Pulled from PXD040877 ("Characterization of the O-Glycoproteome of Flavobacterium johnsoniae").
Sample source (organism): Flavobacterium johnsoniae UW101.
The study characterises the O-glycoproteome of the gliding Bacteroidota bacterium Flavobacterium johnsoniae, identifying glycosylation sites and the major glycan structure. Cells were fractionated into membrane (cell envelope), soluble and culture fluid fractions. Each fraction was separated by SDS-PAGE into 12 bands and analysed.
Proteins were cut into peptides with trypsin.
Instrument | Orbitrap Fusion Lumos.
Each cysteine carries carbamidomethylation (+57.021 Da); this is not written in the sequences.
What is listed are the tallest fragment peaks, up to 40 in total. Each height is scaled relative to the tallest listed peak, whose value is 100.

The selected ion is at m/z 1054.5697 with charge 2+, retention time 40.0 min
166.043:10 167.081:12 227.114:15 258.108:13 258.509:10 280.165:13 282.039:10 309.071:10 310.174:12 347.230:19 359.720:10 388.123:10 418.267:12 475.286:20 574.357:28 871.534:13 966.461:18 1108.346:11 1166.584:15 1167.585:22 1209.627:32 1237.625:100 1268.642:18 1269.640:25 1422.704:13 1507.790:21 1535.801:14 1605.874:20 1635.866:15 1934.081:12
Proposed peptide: SRPYLFSN[+0.9840]SLAPSIVGASIK (0.85)
Mods: deamidation on N8; Formula: C96H154N24O29; Explained intensity: 53%; Backbone bonds with an ion: 7 of 19; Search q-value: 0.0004; Taxon: Flavobacterium johnsoniae
Marked peaks: 347.230: y3; 418.267: y4; 475.286: y5; 574.357: y6; 871.534: y9; 966.461: b8; 1166.584: b10; 1237.625: b11; 227.114: b2-NH3; 1209.627: a11; 1167.585: b10 iso1